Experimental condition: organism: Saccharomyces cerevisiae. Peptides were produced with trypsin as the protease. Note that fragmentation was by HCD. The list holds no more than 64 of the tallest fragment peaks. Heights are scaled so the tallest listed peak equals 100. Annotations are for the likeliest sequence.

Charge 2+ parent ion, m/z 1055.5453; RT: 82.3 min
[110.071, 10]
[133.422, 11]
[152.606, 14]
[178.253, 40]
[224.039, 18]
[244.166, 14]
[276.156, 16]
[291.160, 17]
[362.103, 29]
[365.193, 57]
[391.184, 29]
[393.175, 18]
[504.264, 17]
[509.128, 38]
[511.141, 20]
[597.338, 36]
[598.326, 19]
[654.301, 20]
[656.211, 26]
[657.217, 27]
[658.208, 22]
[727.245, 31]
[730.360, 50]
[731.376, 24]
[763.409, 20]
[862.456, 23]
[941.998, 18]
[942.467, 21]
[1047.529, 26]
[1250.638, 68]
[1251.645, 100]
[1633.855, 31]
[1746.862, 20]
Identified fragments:
276.156 → y2 +EK
391.184 → y3 +D
504.264 → y4 +I
730.360 → y6 +PE
941.998 → y16++
365.193 → b3 +INH
763.409 → b7
110.071 → imm(H)
Best candidate: INHLGLDVFNKEPEIDEK
Estimated confidence: 90%
Alternative assignments: none found
Mods: none; Elemental formula: C94H148N24O31; Error: +0.9 ppm; Share of listed intensity explained: 23%; Bonds covered: 7 of 17; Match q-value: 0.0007; Residues the ladder does not order: I1-N2, L4-D7, V8-E12, P13-E14, E17-K18